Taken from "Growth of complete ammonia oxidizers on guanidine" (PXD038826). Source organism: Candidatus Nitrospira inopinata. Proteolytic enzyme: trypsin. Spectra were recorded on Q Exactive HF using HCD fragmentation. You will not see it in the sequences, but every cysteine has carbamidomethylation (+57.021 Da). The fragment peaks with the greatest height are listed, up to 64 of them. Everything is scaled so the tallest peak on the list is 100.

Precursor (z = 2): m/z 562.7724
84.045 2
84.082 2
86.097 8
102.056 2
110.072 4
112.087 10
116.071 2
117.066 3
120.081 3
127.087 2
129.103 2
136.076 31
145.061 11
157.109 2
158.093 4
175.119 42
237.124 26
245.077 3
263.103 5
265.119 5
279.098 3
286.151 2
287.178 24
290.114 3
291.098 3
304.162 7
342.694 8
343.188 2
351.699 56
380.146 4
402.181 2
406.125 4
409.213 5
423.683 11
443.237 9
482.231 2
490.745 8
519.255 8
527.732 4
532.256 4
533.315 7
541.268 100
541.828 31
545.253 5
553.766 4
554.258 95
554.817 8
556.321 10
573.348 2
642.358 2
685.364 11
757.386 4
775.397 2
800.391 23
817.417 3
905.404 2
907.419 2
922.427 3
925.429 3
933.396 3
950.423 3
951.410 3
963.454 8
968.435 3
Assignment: [Carbamyl]-TYDELRER
Conf.: probable
PTMs: carbamylation on the N-terminus
Monoisotopic mass: 1123.5258 Da
Mass error: +4.0 ppm
Explained intensity: 61%
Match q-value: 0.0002
Order taken from the database: L5-R6
Peak annotations:
* 84.045 = immonium E-H2O
* 86.097 = immonium L/I
* 102.056 = immonium E
* 112.087 = immonium R-NH3
* 117.066 = a1+
* 136.076 = immonium Y
* 145.061 = b1+
* 157.109 = y1-H2O+
* 158.093 = y1-NH3+
* 175.119 = y1+
* 245.077 = internal DE
* 279.098 = internal YD
* 286.151 = y2-H2O+
* 287.178 = y4++
* 290.114 = b2-H2O+
* 304.162 = y2+
* 342.694 = y5-H2O++
* 343.188 = y5-NH3++
* 351.699 = y5++
* 409.213 = y6++
* 443.237 = y3-NH3+
* 482.231 = y7-NH3++
* 490.745 = y7++
* 553.766 = p-H2O++
* 554.258 = p-NH3++
* 556.321 = y4-NH3+
* 573.348 = y4+
* 685.364 = y5-NH3+
* 800.391 = y6-NH3+
* 817.417 = y6+
* 922.427 = a7+
* 933.396 = b7-NH3+
* 950.423 = b7+
* 963.454 = y7-NH3+